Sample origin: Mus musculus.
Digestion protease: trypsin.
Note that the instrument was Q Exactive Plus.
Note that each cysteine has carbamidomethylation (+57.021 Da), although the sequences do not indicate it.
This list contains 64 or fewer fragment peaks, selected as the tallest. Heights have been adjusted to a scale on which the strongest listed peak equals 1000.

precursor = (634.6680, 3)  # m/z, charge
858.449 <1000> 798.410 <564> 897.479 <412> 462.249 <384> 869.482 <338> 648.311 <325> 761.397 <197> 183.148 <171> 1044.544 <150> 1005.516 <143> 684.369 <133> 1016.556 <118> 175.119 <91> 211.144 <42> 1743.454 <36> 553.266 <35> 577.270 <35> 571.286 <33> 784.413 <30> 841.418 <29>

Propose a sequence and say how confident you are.
ERPTSLNVFPLADGMVR
Match confidence: 0.99

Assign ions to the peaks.
y1 at 175.12; y4 at 462.25; y5 at 577.27; y6 at 648.31; y7 at 761.40; y8 at 858.45; y9 at 1005.52; b5 at 571.29; b6 at 684.37; b7 at 798.41; b8 at 897.48; b9 at 1044.54; y8-NH3 at 841.42; b5-H2O at 553.27; a8 at 869.48; a9 at 1016.56; int PL-CO at 183.15; int PL at 211.14

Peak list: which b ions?
b5, b6, b7, b8 and b9.